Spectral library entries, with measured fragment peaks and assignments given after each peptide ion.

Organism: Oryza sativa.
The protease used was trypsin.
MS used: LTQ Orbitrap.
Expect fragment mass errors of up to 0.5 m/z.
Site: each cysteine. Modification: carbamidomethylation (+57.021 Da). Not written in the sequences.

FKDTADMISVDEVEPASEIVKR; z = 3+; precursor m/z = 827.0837
(1102.74 1000) <y20^2+>
(899.55 357) <y8>
(1103.65 278)
(901.81 247) <y16^2+>
(1045.25 235) <y19^2+>
(900.57 203) <y8 iso1>
(994.86 153) <y18^2+>
(959.69 123)
(779.66 122) <y14^2+>
(450.46 119) <y8^2+>
(1028.55 114) <y9>
(778.31 109) <y21^3+>
(1094.45 92)
(809.30 86) <b7>
(1093.54 83) <y20-H2O^2+>
(792.75 79)
(922.33 76) <b8>
(958.90 69) <y17^2+>
(815.69 67)
(1029.57 61) <y9 iso1>
(505.88 61)
(731.49 58) <y6>
(678.42 50) <b6>
(1581.55 49)
(1046.16 49)
(802.73 47)
(1127.73 44) <y10>
(686.62 42)
(772.31 40)
(629.07 38) <y11^2+>
(886.54 31)
(1010.55 31) <y9-H2O>
(391.36 29)
(924.99 29)
(808.42 29)
(817.44 29)
(806.25 29)
(1352.55 29) <b12>
(735.96 28) <y13^2+>
(276.26 28) <b2>
(1108.39 28) <b10>
(748.45 27)
(1580.49 27)
(1371.78 27) <y12>
(732.64 26) <y6 iso1>
(515.46 26) <y4>
(644.50 26) <y5>
(810.39 26) <b7 iso1>
(1257.64 25)
(887.64 25)
(563.28 25) <b5>
(564.41 25)
(1191.20 24)
(791.33 24)
(923.38 24) <b8 iso1>
(782.10 22)
(1104.89 22)
(752.87 21)
(888.65 21)
(462.38 21)
(1256.63 21) <y11>
(1557.81 21) <y14>
(1109.52 20) <b10 iso1>
(814.80 20)
Probability: 99%

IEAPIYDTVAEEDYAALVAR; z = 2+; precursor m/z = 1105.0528
(1207.60 1000) <y11>
(1136.51 667) <y10>
(948.51 587) <y17^2+>
(984.05 485) <y18^2+>
(1007.55 334) <y9>
(1002.31 325) <b9>
(878.49 276) <y8>
(1073.46 269) <b10>
(763.54 213) <y7>
(529.43 194) <y5>
(1376.66 192)
(1375.59 178)
(1685.99 178) <y15>
(1522.31 166)
(1523.04 165) <y14>
(1407.90 164) <y13>
(1331.60 158) <b12>
(458.40 154) <y4>
(949.14 150)
(1751.28 150)
(939.74 144) <y17-H2O^2+>
(1367.08 144)
(975.03 144) <y18-H2O^2+>
(1208.76 137) <y11 iso1>
(1963.72 133)
(1864.46 123)
(1680.22 114)
(1609.42 111)
(1202.51 110) <b11>
(600.42 108) <y6>
(960.44 104)
(1446.29 103)
(1574.85 102)
(1307.48 99)
(802.30 95) <b7>
(1505.10 87)
(1072.36 81)
(1733.55 81)
(1561.93 80)
(1865.86 77)
(819.37 76)
(1035.25 75)
(687.42 75) <b6>
(1184.73 74) <b11-H2O>
(1226.83 74)
(921.53 74)
(489.25 73)
(1088.03 73)
(689.45 72)
(1408.83 72) <y13 iso1>
(345.39 69) <y3>
(875.35 68) <a8>
(903.41 67) <b8>
(1077.81 67)
(590.39 65)
(1068.99 64)
(1137.65 63) <y10 iso1>
Probability: 99%

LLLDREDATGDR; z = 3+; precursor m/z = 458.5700
(574.42 1000) <y10^2+>
(565.25 96) <y10-H2O^2+>
(517.88 90) <y9^2+>
(227.12 58) <b2>
(630.86 51) <y11^2+>
(199.12 31) <a2>
(565.97 23)
(448.32 21) <y4>
(347.22 18) <y3>
(519.21 12) <y5>
Probability: 99%